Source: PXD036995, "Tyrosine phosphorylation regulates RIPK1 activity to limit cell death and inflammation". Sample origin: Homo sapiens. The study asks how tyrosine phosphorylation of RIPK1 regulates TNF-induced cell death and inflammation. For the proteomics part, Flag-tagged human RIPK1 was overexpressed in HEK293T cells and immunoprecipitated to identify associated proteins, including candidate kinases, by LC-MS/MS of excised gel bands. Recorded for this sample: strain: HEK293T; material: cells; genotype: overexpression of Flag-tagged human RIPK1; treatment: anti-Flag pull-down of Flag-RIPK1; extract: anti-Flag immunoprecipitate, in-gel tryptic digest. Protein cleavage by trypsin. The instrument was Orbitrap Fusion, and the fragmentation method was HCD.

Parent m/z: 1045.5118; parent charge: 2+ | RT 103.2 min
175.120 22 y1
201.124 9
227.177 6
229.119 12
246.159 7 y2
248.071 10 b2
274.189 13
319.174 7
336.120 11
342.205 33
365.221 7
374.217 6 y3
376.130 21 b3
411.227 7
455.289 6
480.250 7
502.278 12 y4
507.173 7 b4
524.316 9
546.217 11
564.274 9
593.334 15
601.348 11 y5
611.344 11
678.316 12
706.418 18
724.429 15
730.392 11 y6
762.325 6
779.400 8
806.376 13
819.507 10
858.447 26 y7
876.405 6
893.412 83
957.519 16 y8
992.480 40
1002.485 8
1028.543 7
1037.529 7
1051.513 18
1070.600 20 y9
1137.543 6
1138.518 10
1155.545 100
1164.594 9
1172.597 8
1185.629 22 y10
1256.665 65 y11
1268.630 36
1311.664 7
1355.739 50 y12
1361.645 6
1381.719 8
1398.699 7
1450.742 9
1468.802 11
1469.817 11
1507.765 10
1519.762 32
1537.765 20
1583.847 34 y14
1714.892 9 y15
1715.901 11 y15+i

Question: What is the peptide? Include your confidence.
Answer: SC(cam)QMN(deam)LVADLVQEVQQAR
Probability correct: 98%

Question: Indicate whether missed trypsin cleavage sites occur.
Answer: None were missed.

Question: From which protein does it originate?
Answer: FAS-associated death domain protein (FADD, Q13158), residues 167 to 184.

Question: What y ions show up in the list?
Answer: y1, y2, y3, y4, y5, y6, y7, y8, y9, y10, y11, y12, y14 and y15.